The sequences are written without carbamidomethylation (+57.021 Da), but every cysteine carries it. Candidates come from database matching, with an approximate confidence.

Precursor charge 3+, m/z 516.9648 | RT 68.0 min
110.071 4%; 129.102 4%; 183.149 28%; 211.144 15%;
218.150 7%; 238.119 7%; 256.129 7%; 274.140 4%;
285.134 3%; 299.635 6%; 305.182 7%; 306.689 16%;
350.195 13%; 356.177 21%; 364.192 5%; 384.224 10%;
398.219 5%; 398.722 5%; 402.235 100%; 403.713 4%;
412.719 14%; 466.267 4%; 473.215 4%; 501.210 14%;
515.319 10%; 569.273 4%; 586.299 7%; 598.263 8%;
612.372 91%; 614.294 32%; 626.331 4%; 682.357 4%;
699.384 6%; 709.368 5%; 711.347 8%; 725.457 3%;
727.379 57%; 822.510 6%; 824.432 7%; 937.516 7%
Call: TDFHLLPLPLPSAK (99%)
PTMs: none | Formula: C74H117N17O19 | Monoisotopic mass: 1547.8712 Da | Mass error: +0.9 ppm | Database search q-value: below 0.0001 | Taxon: Sulfurospirillum multivorans | Residues the ladder does not order: T1-H4, A13-K14
Fragment assignments:
m/z 110.071: imm H
m/z 129.102: y1-H2O
m/z 183.149: internal LP-CO
m/z 211.144: internal LP
m/z 218.150: y2
m/z 238.119: internal PSA-H2O
m/z 256.129: internal PSA
m/z 285.134: internal FH
m/z 305.182: y3
m/z 306.689: y6²⁺
m/z 364.192: b6²⁺
m/z 384.224: y4-H2O
m/z 398.219: internal FHL
m/z 402.235: y4
m/z 403.713: b7-H2O²⁺
m/z 412.719: b7²⁺
m/z 466.267: internal PLPSA
m/z 473.215: a4
m/z 501.210: b4
m/z 515.319: y5
m/z 586.299: a5
m/z 612.372: y6
m/z 614.294: b5
m/z 699.384: a6
m/z 709.368: b6-H2O
m/z 725.457: y7
m/z 727.379: b6
m/z 822.510: y8
m/z 824.432: b7
m/z 937.516: b8

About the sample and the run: Organisms in this study: Sulfurospirillum multivorans and Sulfurospirillum cavolei NBRC 109482. Sample details: material: cells; extract: crude extract, short SDS gel cleanup. Peptides were generated by digestion with trypsin. Acquired on Orbitrap Fusion with HCD.